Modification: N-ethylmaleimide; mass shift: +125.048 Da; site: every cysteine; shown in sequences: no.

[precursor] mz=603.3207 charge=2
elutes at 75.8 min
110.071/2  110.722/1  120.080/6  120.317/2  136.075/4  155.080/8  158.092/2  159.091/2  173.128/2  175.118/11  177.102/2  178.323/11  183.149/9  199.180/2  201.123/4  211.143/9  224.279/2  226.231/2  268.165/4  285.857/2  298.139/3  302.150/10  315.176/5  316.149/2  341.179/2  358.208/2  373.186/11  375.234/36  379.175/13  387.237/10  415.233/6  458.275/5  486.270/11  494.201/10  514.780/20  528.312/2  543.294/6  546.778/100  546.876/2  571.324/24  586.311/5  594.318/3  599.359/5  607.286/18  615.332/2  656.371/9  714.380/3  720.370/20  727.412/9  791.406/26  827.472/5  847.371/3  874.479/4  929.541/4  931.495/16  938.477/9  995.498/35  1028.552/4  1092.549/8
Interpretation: LPGFALLDGM(ox)R (99%)
PTMs: oxidation on M10 | Mass error: -0.5 ppm | Intensity explained: 80% | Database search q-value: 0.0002 | Stretches of unproven order: G9-M10
Fragment ions: y1 at 175.12, y3 at 379.18, y4 at 494.20, y5 at 607.29, y6 at 720.37, y7 at 791.41, y8 at 938.48, y9 at 995.50, y10 at 1092.55, y10++ at 546.78, b2 at 211.14, b3 at 268.17, b4 at 415.23, b5 at 486.27, b6 at 599.36, b8 at 827.47, y1-NH3 at 158.09, y3-CH4SO at 315.18, y6-CH4SO at 656.37, y7-CH4SO at 727.41, y8-CH4SO at 874.48, y9-CH4SO at 931.50, y10-CH4SO at 1028.55, y10-CH4SO++ at 514.78, a2 at 183.15, a4 at 387.24, a5 at 458.28, prec-CH4SO++ at 571.32, prec-H2O++ at 594.32, internal PG at 155.08, internal PGF at 302.15, internal PGFA at 373.19, immonium F at 120.08

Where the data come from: Organisms in this study: Yarrowia lipolytica and Rhodotorula toruloides. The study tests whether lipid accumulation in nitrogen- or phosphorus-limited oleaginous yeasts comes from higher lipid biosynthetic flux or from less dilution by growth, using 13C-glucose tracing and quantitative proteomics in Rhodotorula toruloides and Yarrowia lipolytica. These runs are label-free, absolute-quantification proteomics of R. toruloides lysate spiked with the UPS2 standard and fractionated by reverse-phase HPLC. The sample: strain: IFO0880; material: cells; method: label-free data-dependent acquisition, Orbitrap Fusion Lumos. Protein digestion was performed with trypsin. Acquired with HCD fragmentation.